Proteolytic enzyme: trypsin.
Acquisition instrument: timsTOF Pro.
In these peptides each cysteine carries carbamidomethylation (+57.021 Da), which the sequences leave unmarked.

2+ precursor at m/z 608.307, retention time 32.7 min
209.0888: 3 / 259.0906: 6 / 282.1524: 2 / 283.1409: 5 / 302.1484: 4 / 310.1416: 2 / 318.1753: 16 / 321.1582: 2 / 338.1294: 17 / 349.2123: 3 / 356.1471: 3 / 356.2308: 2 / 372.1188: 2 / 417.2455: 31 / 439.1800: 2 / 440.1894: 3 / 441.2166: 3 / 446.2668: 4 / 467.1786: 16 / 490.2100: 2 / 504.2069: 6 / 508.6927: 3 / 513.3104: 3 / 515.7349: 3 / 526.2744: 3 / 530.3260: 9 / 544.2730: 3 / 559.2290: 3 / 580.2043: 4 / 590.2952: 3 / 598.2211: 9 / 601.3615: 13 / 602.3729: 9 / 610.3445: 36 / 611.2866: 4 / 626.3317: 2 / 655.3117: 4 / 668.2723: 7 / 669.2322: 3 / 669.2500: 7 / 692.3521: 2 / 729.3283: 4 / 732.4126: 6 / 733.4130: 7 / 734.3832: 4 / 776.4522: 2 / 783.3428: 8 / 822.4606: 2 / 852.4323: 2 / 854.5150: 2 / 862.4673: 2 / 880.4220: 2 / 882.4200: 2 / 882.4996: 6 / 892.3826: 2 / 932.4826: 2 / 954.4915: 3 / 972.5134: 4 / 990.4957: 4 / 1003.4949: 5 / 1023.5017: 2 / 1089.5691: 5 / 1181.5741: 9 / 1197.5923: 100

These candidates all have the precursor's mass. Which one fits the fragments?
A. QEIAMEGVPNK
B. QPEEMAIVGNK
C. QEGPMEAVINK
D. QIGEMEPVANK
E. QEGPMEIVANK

B
Count of matched b and y ions: 1 for A, 7 for B, 1 for C, 1 for D and 1 for E.

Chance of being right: 99%
Interpreted peaks: 318.1753 -> y3 +GNK; 417.2455 -> y4 +V; 530.3260 -> y5 +I; 601.3615 -> y6 +A; 732.4126 -> y7 +M; 990.4957 -> y9 +EE; 544.2730 -> y10^2 +P; 513.3104 -> y5-NH3; 209.0888 -> b2-NH3; 338.1294 -> b3-NH3; 467.1786 -> b4-NH3; 598.2211 -> b5-NH3; 668.2723 -> b6-H2O; 669.2500 -> b6-NH3; 880.4220 -> b8-H2O